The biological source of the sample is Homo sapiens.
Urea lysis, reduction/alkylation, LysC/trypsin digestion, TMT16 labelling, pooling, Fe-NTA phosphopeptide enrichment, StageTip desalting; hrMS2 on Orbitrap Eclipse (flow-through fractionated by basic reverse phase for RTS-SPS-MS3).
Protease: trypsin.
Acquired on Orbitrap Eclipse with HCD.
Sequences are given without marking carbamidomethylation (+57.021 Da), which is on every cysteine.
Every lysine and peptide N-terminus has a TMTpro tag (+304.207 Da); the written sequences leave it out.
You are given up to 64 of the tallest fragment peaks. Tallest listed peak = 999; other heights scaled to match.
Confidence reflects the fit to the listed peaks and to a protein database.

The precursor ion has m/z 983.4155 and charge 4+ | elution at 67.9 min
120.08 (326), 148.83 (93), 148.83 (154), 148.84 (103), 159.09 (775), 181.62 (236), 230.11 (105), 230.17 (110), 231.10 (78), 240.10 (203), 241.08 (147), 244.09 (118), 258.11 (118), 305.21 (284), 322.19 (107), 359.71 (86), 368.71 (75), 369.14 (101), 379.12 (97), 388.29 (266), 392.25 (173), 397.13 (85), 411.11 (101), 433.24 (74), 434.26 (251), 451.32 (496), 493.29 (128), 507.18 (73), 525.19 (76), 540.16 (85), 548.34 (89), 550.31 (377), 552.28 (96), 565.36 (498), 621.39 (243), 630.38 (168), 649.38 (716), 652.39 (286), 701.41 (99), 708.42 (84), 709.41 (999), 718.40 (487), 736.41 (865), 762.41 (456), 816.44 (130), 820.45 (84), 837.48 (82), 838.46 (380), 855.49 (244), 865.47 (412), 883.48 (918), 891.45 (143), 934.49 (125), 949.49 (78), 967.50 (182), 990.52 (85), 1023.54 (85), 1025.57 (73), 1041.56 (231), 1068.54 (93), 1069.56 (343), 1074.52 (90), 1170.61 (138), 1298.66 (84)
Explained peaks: 451.32: y1; 565.36: y2; 652.39: y3; 709.41: y4; 838.46: y5; 967.50: y6; 1068.54: y7; 392.25: b1; 493.29: b2; 550.31: b3; 649.38: b4; 736.41: b5; 883.48: b6; 1069.56: b7; 1170.61: b8; 1298.66: b9; 548.34: y2-17; 820.45: y5-18; 949.49: y6-18; 718.40: b5-18; 865.47: b6-18; 621.39: a4; 708.42: a5; 855.49: a6; 1041.56: a7; 230.11: int. TQ; 231.10: int. TE; 240.10: int. EQ-18; 244.09: int. QD; 258.11: int. EQ; 120.08: imm F; 159.09: imm W; 305.21: intact tag
Assignment: STGVSFWTQDS(ph)DENEQEQQS(ph)DTEEGSNK
Certainty: 95%
Elemental formula: C143[13C]14H240N38[15N]4O71P2
Calculated mass: 3929.6287 Da
Precursor mass error: +1.1 ppm
Intensity explained: 73%
Bonds covered: 16 of 27
Order not shown by the fragments: D10-D21